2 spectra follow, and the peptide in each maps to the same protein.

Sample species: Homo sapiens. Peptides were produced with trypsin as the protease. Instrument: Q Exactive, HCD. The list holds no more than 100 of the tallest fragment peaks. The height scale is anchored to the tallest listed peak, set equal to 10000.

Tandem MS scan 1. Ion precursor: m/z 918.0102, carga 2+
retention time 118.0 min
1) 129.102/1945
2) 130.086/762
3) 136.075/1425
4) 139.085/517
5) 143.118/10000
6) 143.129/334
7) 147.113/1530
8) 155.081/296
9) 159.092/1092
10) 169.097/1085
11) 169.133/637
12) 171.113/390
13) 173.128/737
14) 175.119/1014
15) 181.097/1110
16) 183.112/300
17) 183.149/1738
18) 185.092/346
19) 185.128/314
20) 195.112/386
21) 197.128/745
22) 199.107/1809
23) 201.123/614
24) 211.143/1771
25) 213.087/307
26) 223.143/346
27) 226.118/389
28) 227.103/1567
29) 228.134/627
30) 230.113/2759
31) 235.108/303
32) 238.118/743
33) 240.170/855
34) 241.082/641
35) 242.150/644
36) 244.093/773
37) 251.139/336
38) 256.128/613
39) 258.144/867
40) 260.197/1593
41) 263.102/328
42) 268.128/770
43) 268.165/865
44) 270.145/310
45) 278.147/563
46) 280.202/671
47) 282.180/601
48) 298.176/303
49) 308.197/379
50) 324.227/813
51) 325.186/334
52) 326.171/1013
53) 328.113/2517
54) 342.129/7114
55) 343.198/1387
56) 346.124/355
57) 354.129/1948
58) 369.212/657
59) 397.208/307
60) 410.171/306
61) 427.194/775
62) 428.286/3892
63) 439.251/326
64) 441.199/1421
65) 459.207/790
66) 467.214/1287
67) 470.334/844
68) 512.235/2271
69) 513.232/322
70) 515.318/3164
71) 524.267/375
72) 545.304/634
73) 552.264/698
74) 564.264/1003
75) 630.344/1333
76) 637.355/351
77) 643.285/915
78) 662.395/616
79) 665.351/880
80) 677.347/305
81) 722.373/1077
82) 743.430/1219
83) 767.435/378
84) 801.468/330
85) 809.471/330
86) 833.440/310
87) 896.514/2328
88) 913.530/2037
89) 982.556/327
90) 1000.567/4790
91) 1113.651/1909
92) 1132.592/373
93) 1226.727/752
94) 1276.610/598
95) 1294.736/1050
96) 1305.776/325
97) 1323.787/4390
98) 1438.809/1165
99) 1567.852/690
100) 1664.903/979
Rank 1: [+57.0215]-LPEDPLLSGLLDSPALK 85%
Ions assigned: y1-H2O 129.102 | y1-NH3 130.086 | a1 143.118 | y1 147.113 | internal PA 169.097 | b1 171.113 | internal LS-CO 173.128 | internal LS-H2O 183.112 | internal PL-CO 183.149 | internal SP 185.092 | internal AL 185.128 | internal PE-CO 199.107 | internal LS 201.123 | internal PL 211.143 | internal DP 213.087 | internal PE 227.103 | internal SPA-H2O 238.118 | a2 240.170 | internal SPA 256.128 | internal LSG 258.144 | y2 260.197 | b2 268.165 | internal PAL 282.180 | internal PLL 324.227 | internal DPL 326.171 | internal PED 342.129 | a3 369.212 | b3 397.208 | y4 428.286 | internal DPLL 439.251 | b4 512.235 | y5 515.318 | internal PEDPL 552.264 | y6 630.344 | y13²⁺ 662.395 | internal PEDPLL 665.351 | b6 722.373 | y7 743.430 | y9-NH3 896.514 | y9 913.530 | y10-H2O 982.556 | y10 1000.567 | y11 1113.651 | y12 1226.727 | y13-H2O 1305.776 | y13 1323.787 | y14 1438.809 | y15 1567.852 | y16 1664.903

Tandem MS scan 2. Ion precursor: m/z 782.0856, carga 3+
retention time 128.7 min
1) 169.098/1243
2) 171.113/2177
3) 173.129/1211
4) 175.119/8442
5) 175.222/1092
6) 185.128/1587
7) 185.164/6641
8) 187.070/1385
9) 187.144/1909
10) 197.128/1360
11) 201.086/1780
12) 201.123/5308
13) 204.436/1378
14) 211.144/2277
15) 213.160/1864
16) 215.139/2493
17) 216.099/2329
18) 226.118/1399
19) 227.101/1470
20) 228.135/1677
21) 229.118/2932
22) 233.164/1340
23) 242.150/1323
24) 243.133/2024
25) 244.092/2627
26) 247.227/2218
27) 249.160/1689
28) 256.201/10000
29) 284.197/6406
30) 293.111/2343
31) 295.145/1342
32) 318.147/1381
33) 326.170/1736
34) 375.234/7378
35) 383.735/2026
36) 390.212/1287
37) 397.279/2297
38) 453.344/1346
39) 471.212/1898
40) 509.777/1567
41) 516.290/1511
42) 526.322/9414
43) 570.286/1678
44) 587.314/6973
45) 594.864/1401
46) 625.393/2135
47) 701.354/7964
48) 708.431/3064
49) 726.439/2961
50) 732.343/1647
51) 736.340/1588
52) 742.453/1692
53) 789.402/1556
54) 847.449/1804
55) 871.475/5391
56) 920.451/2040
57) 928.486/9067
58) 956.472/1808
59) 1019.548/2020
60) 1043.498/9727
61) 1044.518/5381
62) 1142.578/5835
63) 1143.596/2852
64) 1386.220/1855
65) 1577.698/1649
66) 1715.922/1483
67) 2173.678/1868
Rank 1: [+57.0215]-LLLEVTYEAIVDGGINPDSLR 85%
Ions assigned: b1 171.113 | internal VT-CO 173.129 | y1 175.119 | internal AI 185.128 | internal IV-CO 185.164 | internal EA 201.086 | internal VT 201.123 | internal IV 213.160 | internal LE-CO 215.139 | internal IN 228.135 | internal EV 229.118 | internal LE 243.133 | a2 256.201 | b2 284.197 | internal YE 293.111 | y3 375.234 | b3 397.279 | b4 526.322 | y5-NH3 570.286 | y5 587.314 | b5 625.393 | y6 701.354 | b6-H2O 708.431 | b6 726.439 | y8 871.475 | y9 928.486 | y10 1043.498 | y11 1142.578

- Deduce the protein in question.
  Fatty acid synthase (FASN, P49327).